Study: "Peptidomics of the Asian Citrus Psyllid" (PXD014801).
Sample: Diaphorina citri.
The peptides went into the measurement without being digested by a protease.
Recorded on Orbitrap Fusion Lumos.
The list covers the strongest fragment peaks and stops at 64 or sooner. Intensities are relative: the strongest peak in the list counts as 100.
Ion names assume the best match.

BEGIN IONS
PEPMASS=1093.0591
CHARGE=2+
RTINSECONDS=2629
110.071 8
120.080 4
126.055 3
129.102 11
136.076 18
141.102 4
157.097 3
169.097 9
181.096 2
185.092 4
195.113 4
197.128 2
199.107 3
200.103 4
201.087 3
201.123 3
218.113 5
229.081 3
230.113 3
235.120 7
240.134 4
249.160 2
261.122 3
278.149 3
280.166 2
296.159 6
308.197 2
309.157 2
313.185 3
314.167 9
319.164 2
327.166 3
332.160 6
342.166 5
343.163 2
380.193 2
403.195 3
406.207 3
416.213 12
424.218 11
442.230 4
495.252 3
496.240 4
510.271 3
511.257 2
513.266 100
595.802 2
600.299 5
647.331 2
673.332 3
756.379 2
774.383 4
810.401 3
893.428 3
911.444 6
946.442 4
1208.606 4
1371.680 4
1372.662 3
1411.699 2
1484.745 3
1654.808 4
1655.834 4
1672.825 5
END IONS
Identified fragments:
- 218.113: y2
- 319.164: y3
- 416.213: y4
- 513.266: y5
- 600.299: y6
- 235.120: b2
- 647.331: b6
- 810.401: b7
- 911.444: b8
- 1208.606: b11
- 1371.680: b12
- 1484.745: b13
- 1672.825: b15
- 200.103: y2-H2O
- 201.087: y2-NH3
- 495.252: y5-H2O
- 496.240: y5-NH3
- 314.167: b3-H2O
- 893.428: b8-H2O
- 595.802: b11-H2O 2+
- 1654.808: b15-H2O
- 157.097: int PS-CO
- 181.096: int TP-H2O
- 185.092: int PS
- 195.113: int PP
- 199.107: int TP
- 201.123: int SL
- 230.113: int TQ
- 278.149: int PPT-H2O
- 296.159: int PPT
- 308.197: int PPI
- 309.157: int PTQ-H2O
- 327.166: int PTQ
- 424.218: int PPTQ
- 510.271: int PPICV
- 673.332: int PPICVY
- 110.071: imm H
- 136.076: imm Y
Peptide call: HPPICVYTPSLYLTSPPTQA - high, 99%
Modified residues: none; Elemental formula: C101H153N23O29S; Mass error: +5.1 ppm; Intensity explained: 74%; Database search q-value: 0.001; Protein match: Uncharacterized protein LOC113469268 (LOC113469268, A0A3Q0J7F0); Protein positions: 20-39; Species: Diaphorina citri; Neutral mass: 2184.104 Da; Order not fixed by the main ion series: H1-P2, P3-V6, P9-L11, Q19-A20